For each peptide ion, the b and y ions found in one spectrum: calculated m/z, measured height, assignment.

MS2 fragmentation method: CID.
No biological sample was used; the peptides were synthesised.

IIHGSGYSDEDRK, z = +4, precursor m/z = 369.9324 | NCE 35
  152.111 <10> "y2^2"
  209.624 <3> "y3^2"
  227.175 <2> "b2"
  274.145 <13> "y4^2"
  303.214 <3> "y2"
  304.807 <1> "y7^3"
  331.659 <2> "y5^2"
  364.234 <1> "b3"
  375.175 <2> "y6^2"
  418.241 <19> "y3"
  455.213 <100> "y12^3"
  456.707 <6> "y7^2"
  465.719 <5> "b9^2"
  485.217 <7> "y8^2"
  528.733 <2> "y9^2"
  547.283 <1> "y4"
  557.244 <9> "y10^2"
  587.754 <4> "b11^2"
  625.773 <2> "y11^2"
  728.373 <1> "b7"

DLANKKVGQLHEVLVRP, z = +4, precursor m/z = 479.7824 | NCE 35
  229.118 <5> "b2"
  242.666 <2> "y4^2"
  272.172 <4> "y2"
  371.240 <10> "y3"
  385.232 <2> "b7^2"
  402.231 <5> "b11^3"
  416.247 <2> "y11^3"
  425.251 <3> "y7^2"
  445.246 <19> "b12^3"
  458.945 <2> "y12^3"
  484.324 <8> "y4"
  501.644 <2> "y13^3"
  515.963 <2> "b14^3"
  534.314 <3> "b10^2"
  539.658 <7> "y14^3"
  545.822 <2> "y9^2"
  563.337 <100> "y15^3"
  574.333 <13> "y10^2"
  583.393 <9> "y5"
  601.032 <4> "y16^3"
  602.844 <12> "b11^2"
  623.867 <7> "y11^2"
  667.365 <13> "b12^2"
  670.388 <2> "b6"
  687.914 <3> "y12^2"
  712.435 <4> "y6"
  716.899 <4> "b13^2"